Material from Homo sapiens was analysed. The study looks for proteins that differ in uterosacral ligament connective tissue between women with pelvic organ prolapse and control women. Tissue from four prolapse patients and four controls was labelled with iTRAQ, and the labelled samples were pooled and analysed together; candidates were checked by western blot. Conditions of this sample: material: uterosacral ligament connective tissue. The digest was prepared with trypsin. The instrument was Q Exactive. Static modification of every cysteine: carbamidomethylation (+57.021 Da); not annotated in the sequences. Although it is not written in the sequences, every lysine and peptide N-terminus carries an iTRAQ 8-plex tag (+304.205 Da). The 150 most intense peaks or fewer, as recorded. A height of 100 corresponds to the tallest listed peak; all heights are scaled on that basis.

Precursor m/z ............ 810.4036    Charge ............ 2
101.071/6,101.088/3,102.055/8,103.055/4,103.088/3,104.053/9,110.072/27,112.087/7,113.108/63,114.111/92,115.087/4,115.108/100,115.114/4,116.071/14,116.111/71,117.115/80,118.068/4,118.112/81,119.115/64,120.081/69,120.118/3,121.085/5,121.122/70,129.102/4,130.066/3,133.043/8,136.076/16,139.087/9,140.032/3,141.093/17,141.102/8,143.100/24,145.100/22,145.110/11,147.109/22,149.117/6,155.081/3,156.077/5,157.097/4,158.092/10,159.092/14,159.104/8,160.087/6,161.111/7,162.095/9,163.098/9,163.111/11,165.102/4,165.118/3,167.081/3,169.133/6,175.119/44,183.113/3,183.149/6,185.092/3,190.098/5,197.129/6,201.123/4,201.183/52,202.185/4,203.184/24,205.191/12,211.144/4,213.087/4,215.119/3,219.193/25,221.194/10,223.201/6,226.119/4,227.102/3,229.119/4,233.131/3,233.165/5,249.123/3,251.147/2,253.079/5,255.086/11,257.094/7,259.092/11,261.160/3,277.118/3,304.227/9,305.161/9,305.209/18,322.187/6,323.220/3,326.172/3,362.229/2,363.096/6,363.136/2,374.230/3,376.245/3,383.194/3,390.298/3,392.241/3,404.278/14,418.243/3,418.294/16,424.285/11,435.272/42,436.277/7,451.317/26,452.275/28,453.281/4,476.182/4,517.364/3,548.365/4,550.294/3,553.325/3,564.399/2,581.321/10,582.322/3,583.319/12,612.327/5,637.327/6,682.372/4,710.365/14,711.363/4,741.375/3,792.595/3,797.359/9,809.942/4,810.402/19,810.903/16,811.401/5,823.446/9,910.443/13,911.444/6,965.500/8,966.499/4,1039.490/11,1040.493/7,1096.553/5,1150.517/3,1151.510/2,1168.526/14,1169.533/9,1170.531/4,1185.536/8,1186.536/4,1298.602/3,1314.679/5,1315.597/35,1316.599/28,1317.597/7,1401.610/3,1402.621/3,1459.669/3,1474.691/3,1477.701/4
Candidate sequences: {"FEELCSDLFR": "99%"}
Formula: C65[13C]7H110N17[15N]O22S
Calculated monoisotopic mass: 1618.7968 Da
Matched intensity: 55%
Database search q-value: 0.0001
Residues whose order the peaks leave open: none
Identified fragments: 102.055 [E immonium] | 112.087 [R-NH3 immonium] | 113.108 [reporter ion] | 114.111 [reporter ion] | 115.108 [reporter ion] | 115.114 [reporter ion] | 116.111 [reporter ion] | 117.115 [reporter ion] | 118.112 [reporter ion] | 119.115 [reporter ion] | 120.118 [reporter ion] | 121.122 [reporter ion] | 133.043 [C(cam) immonium] | 158.092 [y1-NH3] | 175.119 [y1] | 305.161 [y2-NH3] | 305.209 [intact tag] | 322.187 [y2] | 363.096 [int CSD] | 418.243 [y3-NH3] | 424.285 [a1] | 435.272 [y3] | 436.277 [y3 M+1] | 452.275 [b1] | 453.281 [b1 M+1] | 476.182 [int LCSD] | 550.294 [y4] | 553.325 [a2] | 581.321 [b2] | 582.322 [b2 M+1] | 637.327 [y5] | 682.372 [a3] | 710.365 [b3] | 711.363 [b3 M+1] | 797.359 [y6] | 810.402 [parent²⁺] | 810.903 [parent²⁺ M+1] | 811.401 [parent²⁺ M+2] | 823.446 [b4] | 910.443 [y7] | 911.444 [y7 M+1] | 1039.490 [y8] | 1040.493 [y8 M+1] | 1150.517 [y9-H2O] | 1151.510 [y9-H2O M+1] | 1168.526 [y9] | 1169.533 [y9 M+1] | 1170.531 [y9 M+2] | 1185.536 [b7] | 1186.536 [b7 M+1] | 1298.602 [b8]